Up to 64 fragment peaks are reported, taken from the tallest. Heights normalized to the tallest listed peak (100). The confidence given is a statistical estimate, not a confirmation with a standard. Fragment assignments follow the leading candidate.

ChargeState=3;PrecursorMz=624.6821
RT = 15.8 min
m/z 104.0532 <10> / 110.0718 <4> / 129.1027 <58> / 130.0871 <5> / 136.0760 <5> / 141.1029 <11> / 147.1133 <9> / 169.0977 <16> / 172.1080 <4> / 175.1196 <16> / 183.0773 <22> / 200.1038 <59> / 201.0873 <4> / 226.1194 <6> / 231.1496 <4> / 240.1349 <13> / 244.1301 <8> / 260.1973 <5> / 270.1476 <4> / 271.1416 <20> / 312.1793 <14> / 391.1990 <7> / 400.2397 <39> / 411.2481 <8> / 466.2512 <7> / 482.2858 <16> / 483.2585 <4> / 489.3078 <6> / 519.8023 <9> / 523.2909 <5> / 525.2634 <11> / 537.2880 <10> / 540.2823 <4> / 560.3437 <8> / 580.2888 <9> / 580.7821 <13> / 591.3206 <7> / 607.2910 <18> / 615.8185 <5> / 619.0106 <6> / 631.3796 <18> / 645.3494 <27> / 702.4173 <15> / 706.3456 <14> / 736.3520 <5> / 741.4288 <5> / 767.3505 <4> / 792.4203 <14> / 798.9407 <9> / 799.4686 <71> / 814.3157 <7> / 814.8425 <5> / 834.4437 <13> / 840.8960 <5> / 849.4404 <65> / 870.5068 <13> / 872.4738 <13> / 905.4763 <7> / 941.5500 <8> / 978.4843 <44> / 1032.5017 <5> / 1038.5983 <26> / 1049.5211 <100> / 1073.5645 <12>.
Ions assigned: 147.11 is y1 +K, 260.20 is y2 +L, 489.31 is y4 +TQ, 560.34 is y5 +A, 631.38 is y6 +A, 702.42 is y7 +A, 799.47 is y8 +P, 400.24 is y8²⁺, 870.51 is y9 +A, 941.55 is y10 +A, 1038.60 is y11 +P, 519.80 is y11²⁺, 741.43 is y15²⁺, 798.94 is y16²⁺ +D, 872.47 is y17²⁺ +F, 391.20 is b3 +KFD, 591.32 is b5 +TV, 706.35 is b6 +D, 834.44 is b7 +K, 466.25 is b8²⁺ +P, 1073.56 is b10 +AA, 537.29 is b10²⁺, 129.10 is y1-H2O, 130.09 is y1-NH3, 619.01 is precursor-NH3³⁺, 226.12 is internal AAT-H2O, 240.13 is internal PAA, 244.13 is internal AAT, 540.28 is internal PAAATQ
Possible identities: {"KFDTVDKPAAPAAATQLK": "99%"}
Theoretical neutral mass: 1871.0153 Da
Precursor error: +4.9 ppm
Intensity explained: 43%
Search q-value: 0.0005
Source protein: S-layer protein (slp, Q6M088)
Species: Methanococcus maripaludis
Observed mass: 1871.024 Da
Cleavage: one end was not made by the enzyme

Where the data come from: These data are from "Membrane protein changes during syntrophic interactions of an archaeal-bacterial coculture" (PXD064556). Species listed for the study: Nitratidesulfovibrio vulgaris str. Hildenborough and Methanococcus maripaludis S2. The sample: material: whole cells; medium: CCMA medium, anaerobic, 37 °C; time: stationary phase. Proteins were subjected to digestion with trypsin. The fragmentation method was HCD, and the measurements were made on Orbitrap Exploris 480.